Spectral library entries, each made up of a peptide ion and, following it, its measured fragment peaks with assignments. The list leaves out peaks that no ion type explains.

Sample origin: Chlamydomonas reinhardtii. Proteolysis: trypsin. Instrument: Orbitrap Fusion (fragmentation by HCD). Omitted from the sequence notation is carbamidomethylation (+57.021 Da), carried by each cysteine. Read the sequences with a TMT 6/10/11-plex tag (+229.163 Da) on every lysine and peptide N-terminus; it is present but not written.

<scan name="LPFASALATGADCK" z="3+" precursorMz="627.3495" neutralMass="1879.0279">
<mz_array>816.483 376.275 779.392 880.428 120.081 651.334 536.307 230.171 929.561 727.434 658.414 745.446 951.483 722.364 933.470 343.254</mz_array>
<intensity_array>100 97 46 43 39 38 36 35 31 29 27 25 22 17 15 14</intensity_array>
<ann>"b6" "y1" "y5" "y6" "immonium F" "y3" "y2" "cleaved tag" "b7" "b5-H2O" "b4" "b5" "y7" "y4" "y7-H2O" "b1"</ann>
</scan>
Confidence in the match: near certain

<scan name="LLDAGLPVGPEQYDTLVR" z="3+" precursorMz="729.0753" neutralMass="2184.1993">
<mz_array>812.510 699.425 1177.583 1120.552 784.511 230.170 894.468 488.321 571.365 642.408 343.254 1023.507 766.414 254.151 355.163 560.791 1008.647 284.123</mz_array>
<intensity_array>100 77 56 34 26 20 19 15 14 14 13 13 12 11 10 10 9 9</intensity_array>
<ann>"b6" "b5" "y10" "y9" "a6" "cleaved tag" "y7" "y4" "b3" "b4" "b1" "y8" "y6" "int(PVG)" "int(PEQ)" "y9++" "b8" "int(GPE)"</ann>
</scan>
Confidence in the match: near certain

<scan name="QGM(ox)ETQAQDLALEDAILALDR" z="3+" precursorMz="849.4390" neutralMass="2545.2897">
<mz_array>920.437 1015.544 1128.627 1199.664 886.500 991.473 1234.563 771.474 792.376 587.352 474.268 691.328 315.130 175.119 700.438 244.093 562.287 403.229 1427.773 1119.533 1418.686 1312.753 200.104 856.437 1170.563 927.477 290.146 429.196 774.367 300.155 902.431 101.070 443.192 728.380 230.113 997.534 358.228 229.118 185.128 243.133 415.251 892.437 627.332</mz_array>
<intensity_array>100 96 96 72 67 63 46 44 43 42 41 39 34 31 28 23 23 20 17 16 14 13 13 13 11 11 11 11 10 8 8 7 7 7 7 7 7 6 6 6 6 6 6</intensity_array>
<ann>"b6" "y9" "y10" "y11" "y8" "b7" "b9" "y7" "b5" "y5" "y4" "b4" "int(AQD)" "y1" "y6" "int(QD)" "b3" "y3" "y13" "b8" "b11" "y12" "int(QA)" "b6-CH4SO" "b9-CH4SO" "b7-CH4SO" "y2" "int(ALED)" "b5-H2O" "int(DLA)" "b6-H2O" "immonium Q" "int(QAQD)" "b5-CH4SO" "int(TQ)" "y9-H2O" "b1" "int(DL)" "int(LA)" "int(LE)" "b2" "a6" "b4-CH4SO"</ann>
</scan>
Confidence in the match: near certain

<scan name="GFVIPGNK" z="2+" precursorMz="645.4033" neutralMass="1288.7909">
<mz_array>533.330 230.170 757.481 434.260 376.276 505.334 636.892 287.192 856.553 490.326 406.264 636.395 1003.620 547.339 914.533 120.080 530.319 627.373 626.385 259.196 529.329</mz_array>
<intensity_array>100 44 43 37 24 19 18 16 14 12 11 8 8 8 7 5 5 4 3 3 3</intensity_array>
<ann>"b3" "cleaved tag" "y5" "b2" "y1" "a3" "p-NH3++" "b1" "y6" "y2" "a2" "p-H2O++" "y7" "y3" "b7" "immonium F" "y3-NH3" "y4-NH3" "y4-H2O" "a1" "y3-H2O"</ann>
</scan>
Confidence in the match: near certain

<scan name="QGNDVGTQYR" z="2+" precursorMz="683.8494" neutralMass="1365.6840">
<mz_array>644.321 723.380 1009.468 230.171 675.339 175.119 674.847 1029.514 800.414 743.390 901.460 358.229 330.233 321.155 158.092 624.311 1001.520 136.075 838.413 935.431</mz_array>
<intensity_array>100 94 48 43 42 32 30 22 20 19 18 15 15 12 10 10 9 8 7 6</intensity_array>
<ann>"b4" "y6" "y9" "cleaved tag" "p-NH3++" "y1" "p-H2O++" "b8" "b6" "b5" "b7" "b1" "a1" "y2-NH3" "y1-NH3" "y5" "a8" "immonium Y" "y7" "y8-NH3"</ann>
</scan>
Confidence in the match: near certain

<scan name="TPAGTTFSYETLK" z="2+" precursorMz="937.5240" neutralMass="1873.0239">
<mz_array>331.218 230.170 376.276 1543.825 303.223 928.516 590.409 969.545 772.414 882.513 1116.616 489.360 719.452 1217.658 1375.738 1284.633 992.530 499.309 758.425 657.377 1385.681 905.501 556.330 1318.699 1155.584 1446.776 1525.818 471.312 169.097 1137.588 1256.630 951.540 974.507</mz_array>
<intensity_array>100 76 48 46 41 38 33 33 26 23 21 19 19 19 17 15 13 13 12 12 11 11 9 8 6 5 5 5 5 4 4 3 3</intensity_array>
<ann>"b1" "cleaved tag" "y1" "y12" "a1" "p-H2O++" "y3" "y6" "y12++" "y5" "y7" "y2" "y4" "y8" "y10" "b10" "b8" "b3" "b6" "b5" "b11" "b7" "b4" "y9" "b9" "y11" "y12-H2O" "a3" "int(PA)" "b9-H2O" "a10" "y6-H2O" "b8-H2O"</ann>
</scan>
Confidence in the match: near certain